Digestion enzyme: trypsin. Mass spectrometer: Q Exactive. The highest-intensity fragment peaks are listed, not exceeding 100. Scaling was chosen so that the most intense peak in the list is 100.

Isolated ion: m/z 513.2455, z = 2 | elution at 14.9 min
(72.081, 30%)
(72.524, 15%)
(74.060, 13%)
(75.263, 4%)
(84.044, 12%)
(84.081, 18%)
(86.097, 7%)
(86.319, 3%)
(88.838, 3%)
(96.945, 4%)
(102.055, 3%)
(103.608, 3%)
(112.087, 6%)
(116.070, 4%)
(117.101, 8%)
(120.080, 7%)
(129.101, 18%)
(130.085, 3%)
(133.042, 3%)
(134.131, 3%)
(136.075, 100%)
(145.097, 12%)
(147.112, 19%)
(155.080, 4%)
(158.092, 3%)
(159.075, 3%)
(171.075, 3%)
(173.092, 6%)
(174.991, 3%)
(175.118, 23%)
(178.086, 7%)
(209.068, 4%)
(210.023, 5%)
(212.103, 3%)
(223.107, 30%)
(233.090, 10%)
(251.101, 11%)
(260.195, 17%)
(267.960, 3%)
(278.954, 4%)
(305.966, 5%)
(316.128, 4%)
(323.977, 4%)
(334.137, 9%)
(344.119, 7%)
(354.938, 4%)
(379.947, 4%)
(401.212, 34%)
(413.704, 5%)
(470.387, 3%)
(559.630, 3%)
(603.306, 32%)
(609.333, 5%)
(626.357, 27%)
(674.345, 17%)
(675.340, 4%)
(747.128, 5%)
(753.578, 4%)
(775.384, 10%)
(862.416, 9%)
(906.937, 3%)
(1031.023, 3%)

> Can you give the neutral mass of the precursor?
1024.476 Da, which is the difference m/z − 1.00728 multiplied by 2.

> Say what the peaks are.
y1 147.112, y2 260.195, y6 603.306, y7 674.345, y8 775.384, y9 862.416, b2 251.101, y1-H2O 129.101, y1-NH3 130.085, b2-H2O 233.090, b3-H2O 334.137, a2 223.107, TA-CO internal 145.097, TA-H2O internal 155.080, TA internal 173.092, GGND internal 344.119, Imm-T 74.060, Imm-K-NH3 84.081, Imm-L/I 86.097, Imm-Y 136.075

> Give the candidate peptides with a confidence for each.
1. YSTAGGNDLK [near certain, 99%]

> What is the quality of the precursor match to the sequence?
That is an error of -5.9 ppm, since the calculated m/z is 513.2485.

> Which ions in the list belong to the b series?
b2.

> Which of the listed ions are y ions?
y1, y2, y6, y7, y8 and y9.